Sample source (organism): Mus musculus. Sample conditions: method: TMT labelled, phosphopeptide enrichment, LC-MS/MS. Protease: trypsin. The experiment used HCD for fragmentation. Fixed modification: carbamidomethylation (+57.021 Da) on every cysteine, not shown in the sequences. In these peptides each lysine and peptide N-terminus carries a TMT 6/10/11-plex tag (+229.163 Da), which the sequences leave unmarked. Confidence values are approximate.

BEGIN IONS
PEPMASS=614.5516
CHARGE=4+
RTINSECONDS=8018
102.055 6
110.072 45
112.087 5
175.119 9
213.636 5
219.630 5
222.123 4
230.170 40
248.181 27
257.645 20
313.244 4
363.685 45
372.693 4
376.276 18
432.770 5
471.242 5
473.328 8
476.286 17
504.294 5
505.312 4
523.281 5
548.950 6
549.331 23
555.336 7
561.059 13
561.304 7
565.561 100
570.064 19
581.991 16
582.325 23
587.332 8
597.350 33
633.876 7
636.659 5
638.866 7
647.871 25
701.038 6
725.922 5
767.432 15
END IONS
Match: YKNSLETVGT(+79.97)PDS(+79.97)GRGR
Conf.: probable
Alternative assignments: YKNSLET(+79.97)VGTPDS(+79.97)GRGR (unlikely)
Too few site-determining ions to place the modification firmly.
Elemental formula: C92[13C]8H167N27[15N]2O38P2 | Explained intensity: 38% | Bonds covered: 6 of 16 | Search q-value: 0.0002 | Protein: Synaptotagmin-7 (Syt7, Q9R0N7) | Precursor neutral mass: 2454.177 Da | Residues the ladder does not order: Y1-N3, L5-E6, V8-G9, T10-G16
Peak labels for the first candidate:
ion	m/z
y7-98(2+)	363.685
cleaved tag	230.170
b6(2+)	597.350
b7(2+)	647.871
y5-98(2+)	257.645
b4(2+)	476.286
b10-98(2+)	767.432
y1	175.119
b7-18(2+)	638.866
immonium E	102.055
b9(2+)	725.922
immonium R-17	112.087
b3(2+)	432.770